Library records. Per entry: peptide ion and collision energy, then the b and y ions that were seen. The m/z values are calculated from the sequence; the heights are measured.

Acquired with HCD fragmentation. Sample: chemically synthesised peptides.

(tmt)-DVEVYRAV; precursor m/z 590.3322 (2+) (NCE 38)
* 118.086 | 90 y1
* 189.123 | 180 y2
* 345.197 | 430 b1
* 444.266 | 220 b2
* 496.274 | 639 b6^2
* 508.288 | 110 y4
* 531.793 | 70 b7^2
* 573.308 | 999 b3
* 607.356 | 300 y5
* 672.377 | 989 b4
* 736.399 | 180 y6
* 835.467 | 749 y7

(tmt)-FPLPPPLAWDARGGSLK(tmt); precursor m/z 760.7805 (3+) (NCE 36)
* 376.276 | 60 y1
* 377.239 | 440 b1
* 459.290 | 410 y7^2
* 474.291 | 60 b2
* 489.360 | 20 y2
* 576.392 | 10 y3
* 587.375 | 260 b3
* 633.413 | 20 y4
* 645.362 | 20 y10^2
* 684.428 | 20 b4
* 690.435 | 80 y5
* 750.430 | 90 y12^2
* 795.953 | 10 b12^2
* 798.957 | 230 y13^2
* 847.483 | 999 y14^2
* 904.025 | 60 y15^2
* 917.573 | 60 y7
* 952.551 | 240 y16^2
* 991.618 | 10 b7
* 1032.600 | 10 y8
* 1218.679 | 20 y9
* 1289.716 | 20 y10
* 1363.761 | 60 b10
* 1499.853 | 50 y12
* 1596.906 | 60 y13
* 1693.959 | 50 y14

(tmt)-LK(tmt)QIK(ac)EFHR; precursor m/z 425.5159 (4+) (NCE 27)
* 156.593 | 60 y2^2
* 175.119 | 190 y1
* 230.127 | 170 y3^2
* 294.648 | 30 y4^2
* 312.178 | 260 y2
* 343.254 | 20 b1
* 350.760 | 340 b2^2
* 371.258 | 50 b5^3
* 379.701 | 100 y5^2
* 414.789 | 999 b3^2
* 436.243 | 60 y6^2
* 459.246 | 450 y3
* 471.331 | 719 b4^2
* 508.982 | 30 b8^3
* 556.384 | 200 b5^2
* 588.289 | 529 y4
* 620.905 | 200 b6^2
* 694.439 | 30 b7^2
* 758.394 | 120 y5
* 871.478 | 10 y6

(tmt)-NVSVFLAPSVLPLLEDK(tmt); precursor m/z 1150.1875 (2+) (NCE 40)
* 344.213 | 529 b1
* 376.276 | 999 y1
* 443.282 | 380 b2
* 491.303 | 240 y2
* 530.314 | 959 b3
* 620.345 | 280 y3
* 629.382 | 739 b4
* 733.429 | 220 y4
* 776.450 | 889 b5
* 889.534 | 689 b6
* 943.566 | 939 y6
* 960.572 | 599 b7
* 1056.650 | 220 y7
* 1243.725 | 100 b10
* 1339.803 | 490 y10
* 1410.841 | 200 y11

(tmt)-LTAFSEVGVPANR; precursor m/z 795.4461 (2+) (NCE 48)
* 175.119 | 859 y1
* 289.162 | 120 y2
* 343.254 | 999 b1
* 360.199 | 60 y3
* 444.302 | 679 b2
* 457.252 | 589 y4
* 515.339 | 559 b3
* 556.320 | 60 y5
* 613.342 | 110 y6
* 662.407 | 310 b4
* 712.410 | 150 y7
* 749.440 | 250 b5
* 841.453 | 30 y8
* 878.482 | 260 b6
* 928.485 | 40 y9
* 977.551 | 40 b7
* 1034.572 | 80 b8
* 1075.553 | 20 y10
* 1146.590 | 20 y11
* 1247.638 | 20 y12

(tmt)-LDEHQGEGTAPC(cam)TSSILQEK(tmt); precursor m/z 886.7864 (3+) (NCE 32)
* 343.254 | 57 b1
* 362.695 | 46 b4^2
* 376.276 | 390 y1
* 426.724 | 241 b5^2
* 455.235 | 161 b6^2
* 458.281 | 287 b2
* 505.318 | 562 y2
* 519.756 | 402 b7^2
* 548.267 | 276 b8^2
* 587.324 | 138 b3
* 598.791 | 344 b9^2
* 633.377 | 792 y3
* 634.309 | 459 b10^2
* 696.374 | 448 y10^2
* 724.383 | 368 b4
* 746.461 | 999 y4
* 762.851 | 126 b12^2
* 852.441 | 172 b5
* 856.891 | 57 b14^2
* 859.545 | 241 y5
* 875.448 | 57 y14^2
* 900.407 | 92 b15^2
* 909.463 | 46 b6
* 946.577 | 287 y6
* 1013.491 | 46 b17^2
* 1033.609 | 241 y7
* 1038.505 | 138 b7
* 1095.527 | 57 b8
* 1134.657 | 241 y8
* 1196.574 | 115 b9
* 1267.612 | 390 b10
* 1294.687 | 103 y9
* 1391.740 | 448 y10

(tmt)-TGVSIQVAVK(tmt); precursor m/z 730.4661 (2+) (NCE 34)
* 331.218 | 290 b1
* 376.276 | 999 y1
* 388.239 | 230 b2
* 475.344 | 430 y2
* 487.308 | 659 b3
* 546.381 | 749 y3
* 574.340 | 480 b4
* 645.450 | 380 y4
* 687.424 | 440 b5
* 773.508 | 519 y5
* 815.482 | 639 b6
* 886.592 | 260 y6
* 914.551 | 480 b7
* 973.624 | 519 y7
* 985.588 | 460 b8
* 1072.693 | 50 y8
* 1084.656 | 370 b9
* 1129.714 | 250 y9

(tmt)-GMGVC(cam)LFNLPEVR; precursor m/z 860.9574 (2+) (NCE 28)
* 175.119 | 416 y1
* 274.187 | 999 y2
* 287.192 | 194 b1
* 418.232 | 278 b2
* 475.254 | 166 b3
* 500.283 | 472 y4
* 574.322 | 333 b4
* 613.367 | 139 y5
* 623.834 | 111 y10^2
* 727.410 | 194 y6
* 734.353 | 194 b5
* 847.437 | 305 b6
* 874.478 | 139 y7
* 994.505 | 222 b7
* 1108.548 | 305 b8
* 1147.593 | 250 y9
* 1221.632 | 500 b9
* 1246.661 | 111 y10
* 1303.683 | 250 y11
* 1434.723 | 111 y12
* 1447.728 | 361 b11
* 1546.796 | 111 b12

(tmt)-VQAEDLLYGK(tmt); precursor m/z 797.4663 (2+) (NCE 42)
* 329.239 | 809 b1
* 376.276 | 290 y1
* 433.297 | 529 y2
* 457.297 | 599 b2
* 528.334 | 190 b3
* 596.361 | 440 y3
* 657.377 | 160 b4
* 709.445 | 170 y4
* 772.404 | 999 b5
* 822.529 | 150 y5
* 885.488 | 300 b6
* 937.556 | 50 y6
* 998.572 | 160 b7
* 1066.598 | 40 y7
* 1137.635 | 40 y8
* 1161.635 | 30 b8
* 1218.657 | 10 b9
* 1265.694 | 20 y9

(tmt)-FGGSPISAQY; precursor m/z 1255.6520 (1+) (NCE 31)
* 310.140 | 40 y2
* 377.239 | 270 b1
* 434.260 | 160 b2
* 468.209 | 20 y4
* 491.282 | 250 b3
* 578.314 | 999 b4
* 675.366 | 80 b5
* 678.346 | 190 y6
* 765.378 | 10 y7
* 788.450 | 749 b6
* 875.482 | 779 b7
* 879.421 | 20 y9
* 946.520 | 569 b8
* 1074.578 | 569 b9

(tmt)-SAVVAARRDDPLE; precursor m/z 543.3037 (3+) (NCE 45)
* 148.060 | 141 y1
* 261.145 | 197 y2
* 317.202 | 127 b1
* 358.197 | 127 y3
* 388.239 | 633 b2
* 442.779 | 42 b7^2
* 487.308 | 999 b3
* 520.830 | 84 b8^2
* 578.343 | 113 b9^2
* 586.376 | 352 b4
* 635.857 | 113 b10^2
* 657.413 | 155 b5
* 728.450 | 42 b6

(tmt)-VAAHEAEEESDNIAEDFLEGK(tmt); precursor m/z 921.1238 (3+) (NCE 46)
* 304.690 | 669 b4^2
* 329.239 | 190 b1
* 369.211 | 839 b5^2
* 376.276 | 150 y1
* 400.276 | 380 b2
* 404.729 | 519 b6^2
* 433.297 | 400 y2
* 469.251 | 380 b7^2
* 471.313 | 999 b3
* 533.772 | 240 b8^2
* 562.340 | 250 y3
* 598.293 | 120 b9^2
* 608.372 | 370 b4
* 641.809 | 30 b10^2
* 675.424 | 130 y4
* 699.323 | 70 b11^2
* 737.414 | 290 b5
* 756.344 | 20 b12^2
* 808.451 | 110 b6
* 822.492 | 80 y5
* 937.494 | 110 b7
* 1066.537 | 60 b8
* 1137.599 | 30 y8
* 1195.579 | 10 b9

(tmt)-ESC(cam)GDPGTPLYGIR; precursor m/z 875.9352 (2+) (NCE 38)
* 175.119 | 160 y1
* 288.203 | 10 y2
* 345.224 | 40 y3
* 359.213 | 190 b1
* 446.245 | 70 b2
* 508.288 | 40 y4
* 606.275 | 40 b3
* 663.297 | 50 b4
* 718.425 | 100 y6
* 778.324 | 799 b5
* 819.472 | 10 y7
* 932.398 | 30 b7
* 973.547 | 999 y9
* 1033.446 | 70 b8
* 1392.658 | 30 y13

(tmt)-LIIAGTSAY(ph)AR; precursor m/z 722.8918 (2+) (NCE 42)
* 175.119 | 400 y1
* 246.156 | 60 y2
* 343.254 | 999 b1
* 456.338 | 569 b2
* 489.186 | 40 y3
* 560.223 | 60 y4
* 569.422 | 270 b3
* 640.460 | 160 b4
* 647.255 | 90 y5
* 697.481 | 100 b5
* 748.303 | 50 y6
* 798.529 | 60 b6
* 805.324 | 140 y7
* 876.361 | 200 y8
* 885.561 | 60 b7
* 956.598 | 30 b8
* 989.445 | 150 y9
* 1102.529 | 120 y10